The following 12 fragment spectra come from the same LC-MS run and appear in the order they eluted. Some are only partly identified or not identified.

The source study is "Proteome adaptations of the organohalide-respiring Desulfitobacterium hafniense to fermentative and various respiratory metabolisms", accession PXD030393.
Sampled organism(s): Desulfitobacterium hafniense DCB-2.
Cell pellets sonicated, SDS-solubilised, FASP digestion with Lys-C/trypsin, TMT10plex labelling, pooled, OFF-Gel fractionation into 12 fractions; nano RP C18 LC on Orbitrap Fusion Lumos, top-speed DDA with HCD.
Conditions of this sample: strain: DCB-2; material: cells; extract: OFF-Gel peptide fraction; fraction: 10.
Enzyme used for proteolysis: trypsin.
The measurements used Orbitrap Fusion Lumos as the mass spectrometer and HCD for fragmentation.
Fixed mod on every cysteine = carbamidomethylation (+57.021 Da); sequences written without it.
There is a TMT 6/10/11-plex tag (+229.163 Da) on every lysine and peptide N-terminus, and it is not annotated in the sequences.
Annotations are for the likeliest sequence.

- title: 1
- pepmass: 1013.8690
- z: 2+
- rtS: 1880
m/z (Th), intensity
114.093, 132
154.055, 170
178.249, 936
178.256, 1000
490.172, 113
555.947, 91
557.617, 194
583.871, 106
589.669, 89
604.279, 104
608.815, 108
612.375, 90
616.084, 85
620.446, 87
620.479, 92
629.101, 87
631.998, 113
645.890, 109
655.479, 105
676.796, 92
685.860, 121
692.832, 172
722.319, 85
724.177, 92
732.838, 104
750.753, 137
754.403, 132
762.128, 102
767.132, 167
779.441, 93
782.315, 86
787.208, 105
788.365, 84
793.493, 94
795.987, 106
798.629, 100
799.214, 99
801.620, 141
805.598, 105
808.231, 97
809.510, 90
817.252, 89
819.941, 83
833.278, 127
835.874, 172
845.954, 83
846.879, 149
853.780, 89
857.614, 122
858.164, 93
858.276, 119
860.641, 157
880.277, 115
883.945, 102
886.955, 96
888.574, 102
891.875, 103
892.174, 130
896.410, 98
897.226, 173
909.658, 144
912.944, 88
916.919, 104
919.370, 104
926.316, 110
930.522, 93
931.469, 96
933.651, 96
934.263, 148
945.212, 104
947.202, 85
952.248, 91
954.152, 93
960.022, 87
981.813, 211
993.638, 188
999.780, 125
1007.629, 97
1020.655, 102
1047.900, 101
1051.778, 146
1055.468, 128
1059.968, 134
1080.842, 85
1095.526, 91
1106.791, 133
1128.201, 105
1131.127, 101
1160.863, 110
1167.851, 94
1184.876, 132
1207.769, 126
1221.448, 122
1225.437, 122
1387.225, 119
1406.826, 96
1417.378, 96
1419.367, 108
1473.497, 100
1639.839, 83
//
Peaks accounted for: none
Match: no peptide assigned
Measured neutral mass: 2025.723 Da

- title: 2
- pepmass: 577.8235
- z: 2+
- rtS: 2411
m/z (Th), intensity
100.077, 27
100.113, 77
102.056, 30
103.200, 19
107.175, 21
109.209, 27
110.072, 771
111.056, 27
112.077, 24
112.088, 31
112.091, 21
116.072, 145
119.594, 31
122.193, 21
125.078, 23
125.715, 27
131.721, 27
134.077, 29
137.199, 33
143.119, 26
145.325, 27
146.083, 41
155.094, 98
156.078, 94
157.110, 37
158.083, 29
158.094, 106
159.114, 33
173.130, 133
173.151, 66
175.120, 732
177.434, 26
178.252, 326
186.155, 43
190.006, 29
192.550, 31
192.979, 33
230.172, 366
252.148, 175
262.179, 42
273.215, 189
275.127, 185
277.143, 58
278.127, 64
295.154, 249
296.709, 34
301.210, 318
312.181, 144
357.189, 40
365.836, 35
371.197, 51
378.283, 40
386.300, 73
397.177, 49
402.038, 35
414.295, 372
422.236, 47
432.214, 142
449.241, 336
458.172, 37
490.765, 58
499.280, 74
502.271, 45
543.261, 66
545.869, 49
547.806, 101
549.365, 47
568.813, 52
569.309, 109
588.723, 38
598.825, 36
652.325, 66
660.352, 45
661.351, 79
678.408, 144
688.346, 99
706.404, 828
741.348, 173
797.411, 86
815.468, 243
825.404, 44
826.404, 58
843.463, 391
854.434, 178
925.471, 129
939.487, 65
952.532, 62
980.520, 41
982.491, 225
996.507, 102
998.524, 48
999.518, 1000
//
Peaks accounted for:
imm. E 102.06
imm. H 110.07
imm. R-NH3 112.09
y1-H2O 157.11
y1-NH3 158.09
y1 175.12
intact tag 230.17
a1 273.22
int HH 275.13
y2-NH3 295.15
b1 301.21
y2 312.18
a2 386.30
b2 414.30
b5++ 422.24
y3-NH3 432.21
y3 449.24
b6++ 490.77
int LYEH 543.26
a3 549.37
precursor-H2O++ 568.81
precursor-NH3++ 569.31
a4 678.41
b4 706.40
y5 741.35
a5 815.47
b5 843.46
y6 854.43
a6 952.53
b6 980.52
Match: ALYEHHR
Match confidence: 35%
Measured neutral mass: 1153.632 Da

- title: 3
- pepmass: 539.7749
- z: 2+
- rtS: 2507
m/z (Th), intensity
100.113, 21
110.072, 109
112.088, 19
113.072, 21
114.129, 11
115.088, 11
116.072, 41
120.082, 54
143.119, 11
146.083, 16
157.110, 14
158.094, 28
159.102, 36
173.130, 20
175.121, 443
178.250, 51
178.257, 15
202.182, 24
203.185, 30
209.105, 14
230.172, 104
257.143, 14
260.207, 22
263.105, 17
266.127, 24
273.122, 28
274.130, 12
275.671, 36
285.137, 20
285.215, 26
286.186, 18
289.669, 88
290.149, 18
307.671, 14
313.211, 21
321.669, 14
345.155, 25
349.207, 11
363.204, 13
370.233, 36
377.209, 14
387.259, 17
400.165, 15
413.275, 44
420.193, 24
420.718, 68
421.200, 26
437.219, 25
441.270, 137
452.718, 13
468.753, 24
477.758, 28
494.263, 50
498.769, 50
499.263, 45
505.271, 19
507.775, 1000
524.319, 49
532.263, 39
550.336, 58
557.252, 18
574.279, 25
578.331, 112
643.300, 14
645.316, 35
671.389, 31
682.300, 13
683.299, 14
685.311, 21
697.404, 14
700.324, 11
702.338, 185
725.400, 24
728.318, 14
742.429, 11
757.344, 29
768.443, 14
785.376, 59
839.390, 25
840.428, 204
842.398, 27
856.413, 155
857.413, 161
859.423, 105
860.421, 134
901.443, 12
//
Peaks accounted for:
imm. H 110.07
imm. R-NH3 112.09
imm. F 120.08
y1-H2O 157.11
y1-NH3 158.09
y1 175.12
intact tag 230.17
int GAH 266.13
y2-NH3 273.12
y2 290.15
b4++ 321.67
b2-CH4SO 370.23
b1 377.21
int HFD 400.17
y3-NH3 420.19
y3 437.22
b3-CH4SO 441.27
b6++ 452.72
b3 505.27
precursor-CH4SO++ 507.78
y4-NH3 557.25
y4 574.28
b4-CH4SO 578.33
y5 645.32
y6-NH3 685.31
y6 702.34
b5-CH4SO 725.40
b6-CH4SO 840.43
Match: M(+15.99)GAHFDR
Match confidence: 95%
Elemental formula: C43[13C]4H72N13[15N]O13S; Bond coverage: 6 of 6; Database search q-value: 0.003; Measured neutral mass: 1077.535 Da; Residues whose order the peaks leave open: none

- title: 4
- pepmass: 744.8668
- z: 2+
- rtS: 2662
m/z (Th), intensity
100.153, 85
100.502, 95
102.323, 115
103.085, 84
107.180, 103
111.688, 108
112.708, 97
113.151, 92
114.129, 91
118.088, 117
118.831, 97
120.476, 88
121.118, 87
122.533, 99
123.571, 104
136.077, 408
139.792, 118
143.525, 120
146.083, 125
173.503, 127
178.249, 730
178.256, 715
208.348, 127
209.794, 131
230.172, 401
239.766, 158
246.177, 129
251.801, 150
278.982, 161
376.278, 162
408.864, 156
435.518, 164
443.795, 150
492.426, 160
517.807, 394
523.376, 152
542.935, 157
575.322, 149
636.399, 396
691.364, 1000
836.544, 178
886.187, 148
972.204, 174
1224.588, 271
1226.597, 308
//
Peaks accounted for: none
Match: no confident match
Measured neutral mass: 1487.719 Da

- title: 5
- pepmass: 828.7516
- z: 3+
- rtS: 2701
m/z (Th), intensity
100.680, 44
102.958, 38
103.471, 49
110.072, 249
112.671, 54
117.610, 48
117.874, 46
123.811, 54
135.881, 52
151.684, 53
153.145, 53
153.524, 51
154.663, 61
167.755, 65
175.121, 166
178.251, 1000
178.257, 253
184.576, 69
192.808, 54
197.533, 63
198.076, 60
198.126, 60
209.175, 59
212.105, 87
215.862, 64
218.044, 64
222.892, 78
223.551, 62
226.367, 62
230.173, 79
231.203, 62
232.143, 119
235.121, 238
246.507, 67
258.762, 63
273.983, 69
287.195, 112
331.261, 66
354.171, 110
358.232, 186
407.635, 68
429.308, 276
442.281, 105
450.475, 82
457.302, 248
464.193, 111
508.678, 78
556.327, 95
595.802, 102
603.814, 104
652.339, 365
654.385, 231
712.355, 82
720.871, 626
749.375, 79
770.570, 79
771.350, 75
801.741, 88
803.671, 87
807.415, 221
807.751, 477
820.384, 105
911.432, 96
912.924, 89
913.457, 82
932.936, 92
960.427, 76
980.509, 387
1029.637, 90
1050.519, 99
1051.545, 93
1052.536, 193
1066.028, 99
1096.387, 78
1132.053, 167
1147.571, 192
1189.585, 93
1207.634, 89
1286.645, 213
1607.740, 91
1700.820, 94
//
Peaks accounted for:
imm. H 110.07
y1 175.12
intact tag 230.17
y2 232.14
b1 287.20
b2 358.23
a3 429.31
y4 442.28
b3 457.30
int PNDH 464.19
y5 556.33
y12++ 603.81
y13++ 652.34
b5-CH4SO 654.39
y14-NH3++ 712.36
y14++ 720.87
precursor-CH4SO+++ 807.42
precursor-CH4SO+++ M+1 807.75
b8-CH4SO 980.51
y11-H2O 1051.55
y11-NH3 1052.54
y12-NH3 1189.59
y13-NH3 1286.65
Match: GAVM(+15.99)NPNDHPHGGGEGRNPIGR
Match confidence: 90%
Elemental formula: C99[13C]4H163N36[15N]O33S; Bond coverage: 10 of 21; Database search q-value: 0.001; Measured neutral mass: 2483.233 Da; Residues whose order the peaks leave open: M4-D8, H11-R17, P19-I20

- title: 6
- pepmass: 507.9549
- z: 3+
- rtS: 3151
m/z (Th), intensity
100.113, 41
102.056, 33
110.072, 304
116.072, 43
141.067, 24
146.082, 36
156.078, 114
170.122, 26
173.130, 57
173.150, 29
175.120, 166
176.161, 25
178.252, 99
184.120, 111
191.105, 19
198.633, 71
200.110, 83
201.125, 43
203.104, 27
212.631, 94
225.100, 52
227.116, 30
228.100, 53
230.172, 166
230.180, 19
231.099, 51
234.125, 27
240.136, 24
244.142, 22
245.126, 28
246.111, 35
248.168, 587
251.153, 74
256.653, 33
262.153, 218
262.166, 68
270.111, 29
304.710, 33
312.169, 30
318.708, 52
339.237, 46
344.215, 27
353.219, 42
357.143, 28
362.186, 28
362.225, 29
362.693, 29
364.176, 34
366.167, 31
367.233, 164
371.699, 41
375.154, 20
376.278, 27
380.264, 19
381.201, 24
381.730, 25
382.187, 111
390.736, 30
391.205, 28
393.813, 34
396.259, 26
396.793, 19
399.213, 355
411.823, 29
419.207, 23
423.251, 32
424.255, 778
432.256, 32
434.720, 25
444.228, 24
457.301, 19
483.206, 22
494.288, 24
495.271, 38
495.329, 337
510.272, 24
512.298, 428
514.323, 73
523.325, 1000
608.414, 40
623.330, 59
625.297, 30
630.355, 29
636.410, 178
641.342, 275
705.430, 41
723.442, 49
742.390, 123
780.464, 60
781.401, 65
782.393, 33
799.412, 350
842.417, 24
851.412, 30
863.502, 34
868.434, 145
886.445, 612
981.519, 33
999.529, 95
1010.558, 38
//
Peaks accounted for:
imm. E 102.06
imm. H 110.07
int LS-CO 173.13
y1 175.12
b1++ 184.12
y3-H2O++ 191.11
y3++ 200.11
int LS 201.13
int TE-CO 203.10
b2++ 212.63
int HS 225.10
int SGT-H2O 228.10
intact tag 230.17
int TE 231.10
y2-H2O 244.14
y2-NH3 245.13
int SGT 246.11
int LH 251.15
y4++ 256.65
y2 262.15
b3++ 262.17
y5-H2O++ 312.17
b4++ 318.71
a1 339.24
b5-H2O++ 353.22
b5++ 362.23
y6-H2O++ 362.69
b1 367.23
y6++ 371.70
int SGTE 375.15
y3-H2O 381.20
b6-H2O++ 381.73
y3-NH3 382.19
b6++ 390.74
y7-H2O++ 391.21
a2 396.26
y3 399.21
b2 424.26
b7-H2O++ 432.26
y8-H2O++ 434.72
y4-H2O 494.29
y4-NH3 495.27
a3 495.33
y4 512.30
b3 523.33
a4 608.41
y5-H2O 623.33
b4 636.41
y5 641.34
b5-H2O 705.43
b5 723.44
y6 742.39
b6 780.46
y7-H2O 781.40
y7-NH3 782.39
y7 799.41
b7-H2O 863.50
y8-H2O 868.43
y8 886.45
y9-H2O 981.52
y9 999.53
b8 1010.56
Match: HGVLSGTELHSR
Match confidence: 99%
Elemental formula: C62[13C]4H109N20[15N]O20; Bond coverage: 11 of 11; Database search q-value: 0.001; Measured neutral mass: 1520.843 Da; Residues whose order the peaks leave open: none

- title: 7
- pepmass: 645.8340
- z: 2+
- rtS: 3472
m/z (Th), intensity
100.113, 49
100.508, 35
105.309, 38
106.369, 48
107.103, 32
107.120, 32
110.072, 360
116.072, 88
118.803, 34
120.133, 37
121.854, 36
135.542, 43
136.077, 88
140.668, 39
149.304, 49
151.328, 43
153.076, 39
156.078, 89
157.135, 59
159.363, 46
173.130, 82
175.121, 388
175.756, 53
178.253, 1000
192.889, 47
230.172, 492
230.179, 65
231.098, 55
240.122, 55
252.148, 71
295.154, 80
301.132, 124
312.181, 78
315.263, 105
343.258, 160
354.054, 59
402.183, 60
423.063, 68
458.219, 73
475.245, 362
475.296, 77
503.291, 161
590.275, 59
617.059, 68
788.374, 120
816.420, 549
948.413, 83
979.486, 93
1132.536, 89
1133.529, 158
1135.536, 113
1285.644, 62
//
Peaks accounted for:
imm. H 110.07
imm. Y 136.08
y1 175.12
intact tag 230.17
y2-NH3 295.15
int YH 301.13
y2 312.18
a1 315.26
b1 343.26
y3-NH3 458.22
y3 475.25
a2 475.30
b2 503.29
y4 590.28
y6 788.37
b5 816.42
y7 948.41
b6 979.49
Match: LCPTDYHR
Match confidence: 99%
Elemental formula: C53[13C]4H88N15[15N]O16S; Bond coverage: 6 of 7; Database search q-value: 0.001; Measured neutral mass: 1289.653 Da; Residues whose order the peaks leave open: P3-T4

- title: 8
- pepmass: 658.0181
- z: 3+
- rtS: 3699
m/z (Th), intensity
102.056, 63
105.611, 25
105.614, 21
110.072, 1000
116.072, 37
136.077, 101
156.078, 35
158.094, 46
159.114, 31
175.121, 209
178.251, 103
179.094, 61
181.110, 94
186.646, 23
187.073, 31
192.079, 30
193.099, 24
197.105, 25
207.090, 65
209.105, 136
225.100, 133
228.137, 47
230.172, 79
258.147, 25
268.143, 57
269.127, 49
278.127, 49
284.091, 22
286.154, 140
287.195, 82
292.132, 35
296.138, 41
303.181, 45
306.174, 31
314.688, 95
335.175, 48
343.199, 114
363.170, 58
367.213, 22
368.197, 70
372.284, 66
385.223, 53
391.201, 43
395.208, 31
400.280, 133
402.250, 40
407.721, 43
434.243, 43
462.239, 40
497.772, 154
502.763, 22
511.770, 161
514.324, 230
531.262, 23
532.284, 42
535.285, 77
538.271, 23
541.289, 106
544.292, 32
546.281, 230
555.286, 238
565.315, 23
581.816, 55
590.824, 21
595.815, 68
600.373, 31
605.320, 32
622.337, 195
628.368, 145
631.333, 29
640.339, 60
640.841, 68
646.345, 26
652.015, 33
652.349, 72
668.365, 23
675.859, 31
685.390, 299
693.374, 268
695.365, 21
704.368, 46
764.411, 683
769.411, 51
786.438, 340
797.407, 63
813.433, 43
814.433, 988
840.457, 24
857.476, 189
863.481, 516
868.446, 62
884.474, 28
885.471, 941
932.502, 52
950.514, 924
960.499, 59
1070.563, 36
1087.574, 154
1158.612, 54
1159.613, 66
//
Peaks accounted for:
imm. E 102.06
imm. H 110.07
imm. Y 136.08
y1-NH3 158.09
y1 175.12
int AH-CO 181.11
int GE 187.07
int HS-CO 197.11
int HS-H2O 207.09
int AH 209.11
int HS 225.10
int IN 228.14
intact tag 230.17
int SVA 258.15
int AHS-H2O 278.13
y2-NH3 286.15
b1 287.20
int AGY 292.13
int AHS 296.14
y2 303.18
int AAGY 363.17
a2 372.28
y3-NH3 385.22
int YVQ 391.20
int AHSV 395.21
b2 400.28
y3 402.25
b8-H2O++ 502.76
b8++ 511.77
b3 514.32
y10-H2O++ 535.29
y10++ 544.29
b9-H2O++ 546.28
b9++ 555.29
y4 565.32
b10-H2O++ 595.82
a4 600.37
y5 622.34
b4 628.37
b11-H2O++ 631.33
b11++ 640.34
b11++ M+1 640.84
precursor-H2O+++ 652.02
precursor-H2O+++ M+1 652.35
b5-NH3 668.37
b12++ 675.86
b5 685.39
y6 693.37
b13-H2O++ 695.37
b13++ 704.37
y7 764.41
a6 786.44
b6-NH3 797.41
b6 814.43
a7 857.48
y8 863.48
b7-NH3 868.45
b7 885.47
y9-H2O 932.50
y9 950.51
y10 1087.57
y11 1158.61
y11 M+1 1159.61
Match: GINNGEAHSVAAGYVQR
Match confidence: 99%
Elemental formula: C81[13C]4H135N26[15N]O27; Bond coverage: 16 of 16; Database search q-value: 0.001; Measured neutral mass: 1971.032 Da; Residues whose order the peaks leave open: none

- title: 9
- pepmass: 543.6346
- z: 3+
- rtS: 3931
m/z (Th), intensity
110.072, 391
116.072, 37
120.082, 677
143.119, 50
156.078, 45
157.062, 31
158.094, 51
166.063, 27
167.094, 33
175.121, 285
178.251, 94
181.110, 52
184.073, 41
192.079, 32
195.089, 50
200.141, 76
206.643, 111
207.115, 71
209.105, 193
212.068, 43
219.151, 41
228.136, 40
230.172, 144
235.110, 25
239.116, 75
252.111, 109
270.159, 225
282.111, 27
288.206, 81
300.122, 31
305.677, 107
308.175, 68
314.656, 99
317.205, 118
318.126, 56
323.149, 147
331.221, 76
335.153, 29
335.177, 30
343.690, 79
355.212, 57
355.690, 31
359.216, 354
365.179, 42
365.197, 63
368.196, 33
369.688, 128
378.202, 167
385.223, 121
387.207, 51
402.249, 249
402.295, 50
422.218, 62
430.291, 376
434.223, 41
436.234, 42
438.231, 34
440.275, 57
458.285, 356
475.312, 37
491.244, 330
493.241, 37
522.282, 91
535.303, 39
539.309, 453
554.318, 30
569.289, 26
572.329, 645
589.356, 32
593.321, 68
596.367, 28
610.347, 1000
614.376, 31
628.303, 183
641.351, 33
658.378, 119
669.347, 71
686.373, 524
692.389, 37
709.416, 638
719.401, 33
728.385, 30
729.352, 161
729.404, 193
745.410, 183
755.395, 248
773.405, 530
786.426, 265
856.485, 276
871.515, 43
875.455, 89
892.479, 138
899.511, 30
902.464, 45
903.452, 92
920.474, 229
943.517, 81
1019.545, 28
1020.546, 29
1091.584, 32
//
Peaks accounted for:
imm. H 110.07
imm. F 120.08
y1-NH3 158.09
y1 175.12
int AH-CO 181.11
int NI-CO 200.14
int SF-CO 207.12
int AH 209.11
int NI 228.14
intact tag 230.17
int SF 235.11
int HN 252.11
y4++ 270.16
y2 288.21
y5++ 305.68
int VAH 308.18
int AHN 323.15
a1 331.22
y6++ 355.21
b1 359.22
int HNI 365.20
y3-NH3 385.22
y3 402.25
int VAHN 422.22
a2 430.29
int AHNI 436.23
b2-H2O 440.28
b2 458.29
y4-NH3 522.28
y4 539.31
b3-H2O 554.32
b3 572.33
y5-NH3 593.32
y5 610.35
a4 658.38
b4-NH3 669.35
b4 686.37
y6-NH3 692.39
y6 709.42
a5 745.41
b5-H2O 755.40
b5 773.41
y7 856.49
a6 892.48
b6-H2O 902.46
b6-NH3 903.45
b6 920.47
y8 943.52
b7 1019.55
b7 M+1 1020.55
Match: EVNNSFVAHNIR
Match confidence: 99%
Elemental formula: C68[13C]4H114N21[15N]O21; Bond coverage: 11 of 11; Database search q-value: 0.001; Measured neutral mass: 1627.882 Da; Residues whose order the peaks leave open: none

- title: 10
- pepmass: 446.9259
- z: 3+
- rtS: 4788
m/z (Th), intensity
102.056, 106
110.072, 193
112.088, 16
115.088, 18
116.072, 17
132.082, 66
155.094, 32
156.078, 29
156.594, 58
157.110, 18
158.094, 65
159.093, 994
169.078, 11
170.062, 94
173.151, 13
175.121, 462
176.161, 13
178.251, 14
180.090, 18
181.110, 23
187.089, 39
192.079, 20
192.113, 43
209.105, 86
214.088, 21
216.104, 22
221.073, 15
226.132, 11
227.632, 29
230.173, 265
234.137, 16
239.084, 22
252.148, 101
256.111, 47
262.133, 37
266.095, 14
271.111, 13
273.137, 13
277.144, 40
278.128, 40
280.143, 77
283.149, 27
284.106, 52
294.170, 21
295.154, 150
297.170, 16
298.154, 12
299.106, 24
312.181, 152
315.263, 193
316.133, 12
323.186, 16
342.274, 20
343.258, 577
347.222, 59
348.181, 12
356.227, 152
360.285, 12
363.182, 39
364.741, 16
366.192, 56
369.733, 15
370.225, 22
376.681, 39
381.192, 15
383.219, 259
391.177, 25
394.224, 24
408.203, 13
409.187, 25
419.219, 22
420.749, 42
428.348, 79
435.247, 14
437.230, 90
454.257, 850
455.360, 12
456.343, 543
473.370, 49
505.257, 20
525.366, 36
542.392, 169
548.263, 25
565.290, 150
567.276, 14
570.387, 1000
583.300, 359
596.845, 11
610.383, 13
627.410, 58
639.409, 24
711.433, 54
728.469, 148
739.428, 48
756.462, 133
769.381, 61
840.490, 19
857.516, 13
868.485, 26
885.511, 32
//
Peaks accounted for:
imm. E 102.06
imm. H 110.07
imm. R-NH3 112.09
y2++ 156.59
y1-H2O 157.11
y1-NH3 158.09
imm. W 159.09
y1 175.12
int AH-CO 181.11
y3++ 192.11
int AH 209.11
y4++ 227.63
intact tag 230.17
int AAH 280.14
y5-H2O++ 283.15
y2-H2O 294.17
y2-NH3 295.15
y2 312.18
a1 315.26
int WE 316.13
b1 343.26
y3-NH3 366.19
y6-NH3++ 376.68
y3 383.22
int EAAH 409.19
a2 428.35
y4-NH3 437.23
y4 454.26
b2 456.34
a3 542.39
y5-H2O 565.29
b3 570.39
y5 583.30
a4 728.47
b4 756.46
y6 769.38
a5 857.52
b5-NH3 868.49
b5 885.51
Match: LLNWEAAHR
Match confidence: 99%
Elemental formula: C58[13C]4H96N17[15N]O15; Bond coverage: 8 of 8; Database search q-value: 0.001; Measured neutral mass: 1337.756 Da; Residues whose order the peaks leave open: none

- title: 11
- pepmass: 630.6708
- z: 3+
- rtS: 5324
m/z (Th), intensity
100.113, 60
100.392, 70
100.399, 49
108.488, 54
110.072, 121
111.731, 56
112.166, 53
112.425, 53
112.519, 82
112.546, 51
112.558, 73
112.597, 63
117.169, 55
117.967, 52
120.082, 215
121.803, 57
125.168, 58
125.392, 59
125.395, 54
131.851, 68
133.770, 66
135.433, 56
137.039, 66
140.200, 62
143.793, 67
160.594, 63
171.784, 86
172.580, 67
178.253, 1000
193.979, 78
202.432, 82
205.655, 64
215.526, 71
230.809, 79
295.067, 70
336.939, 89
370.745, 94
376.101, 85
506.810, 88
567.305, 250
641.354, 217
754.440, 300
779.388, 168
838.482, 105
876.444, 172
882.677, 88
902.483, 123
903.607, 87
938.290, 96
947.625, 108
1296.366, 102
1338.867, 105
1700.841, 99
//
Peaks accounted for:
imm. H 110.07
imm. F 120.08
y5 567.31
b3 641.35
b4 754.44
y7 779.39
y8 876.44
Match: YTFLM(+15.99)IPPDHGPTR
Match confidence: 85%
Elemental formula: C84[13C]4H133N20[15N]O23S; Bond coverage: 5 of 13; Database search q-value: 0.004; Measured neutral mass: 1888.991 Da; Residues whose order the peaks leave open: Y1-F3, M5-I6, P8-D9, H10-R14

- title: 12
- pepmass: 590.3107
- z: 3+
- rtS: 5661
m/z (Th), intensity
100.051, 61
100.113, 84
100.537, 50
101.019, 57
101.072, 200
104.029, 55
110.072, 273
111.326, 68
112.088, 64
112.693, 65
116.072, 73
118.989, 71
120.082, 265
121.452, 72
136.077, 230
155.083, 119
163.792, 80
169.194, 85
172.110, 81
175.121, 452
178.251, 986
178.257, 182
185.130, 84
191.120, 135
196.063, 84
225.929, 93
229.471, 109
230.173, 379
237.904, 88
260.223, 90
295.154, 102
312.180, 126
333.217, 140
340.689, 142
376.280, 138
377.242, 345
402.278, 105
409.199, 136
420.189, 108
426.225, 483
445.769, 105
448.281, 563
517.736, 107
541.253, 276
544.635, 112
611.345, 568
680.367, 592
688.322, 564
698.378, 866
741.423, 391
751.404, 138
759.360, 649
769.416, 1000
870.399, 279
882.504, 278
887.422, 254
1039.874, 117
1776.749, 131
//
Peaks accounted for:
imm. Q 101.07
imm. H 110.07
imm. R-NH3 112.09
imm. F 120.08
imm. Y 136.08
y1 175.12
int AL 185.13
intact tag 230.17
y2-NH3 295.15
y2 312.18
b1 377.24
y3-NH3 409.20
y3 426.23
b2 448.28
y4 541.25
b3 611.35
b4-H2O 680.37
y5 688.32
b4 698.38
a5 741.42
b5-H2O 751.40
y6 759.36
b5 769.42
y7-NH3 870.40
b6 882.50
y7 887.42
Match: FAYSALQAFDNHR
Match confidence: 99%
Elemental formula: C78[13C]4H118N21[15N]O22; Bond coverage: 12 of 12; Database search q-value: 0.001; Measured neutral mass: 1767.910 Da; Residues whose order the peaks leave open: none